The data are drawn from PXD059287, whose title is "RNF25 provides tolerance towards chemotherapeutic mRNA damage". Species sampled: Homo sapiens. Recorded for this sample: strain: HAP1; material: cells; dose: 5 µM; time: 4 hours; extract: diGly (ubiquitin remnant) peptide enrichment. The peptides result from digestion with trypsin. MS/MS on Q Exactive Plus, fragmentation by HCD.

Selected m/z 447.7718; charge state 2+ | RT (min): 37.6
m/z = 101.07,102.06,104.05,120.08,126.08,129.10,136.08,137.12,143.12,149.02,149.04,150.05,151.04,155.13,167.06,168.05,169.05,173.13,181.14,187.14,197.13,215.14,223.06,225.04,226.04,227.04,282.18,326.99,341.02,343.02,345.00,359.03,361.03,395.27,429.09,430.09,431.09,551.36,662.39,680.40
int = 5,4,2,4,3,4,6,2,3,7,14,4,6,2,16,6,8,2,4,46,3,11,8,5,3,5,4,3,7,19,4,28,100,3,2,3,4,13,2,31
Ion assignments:
- y1 +R(+6), 181.14
- y2 +T, 282.18
- y3 +I, 395.27
- y5 +GV, 551.36
- y6 +E, 680.40
- b2 +TL, 215.14
- y6-H2O, 662.39
- b2-H2O, 197.13
- a2, 187.14
- Imm-E, 102.06
Putative peptide: TLEGVITR(+6) [high]
PTMs: a heavy SILAC label on R8
Molecular formula: C32[13C]6H69N11O13
Matched intensity: 29%
Bonds covered: 5 of 7
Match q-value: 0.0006
Protein match: DNA repair protein RAD50 (RAD50, Q92878)
Residues: 113-120
Protein's organism: Homo sapiens
Residues whose order the peaks leave open: T1-L2, G4-V5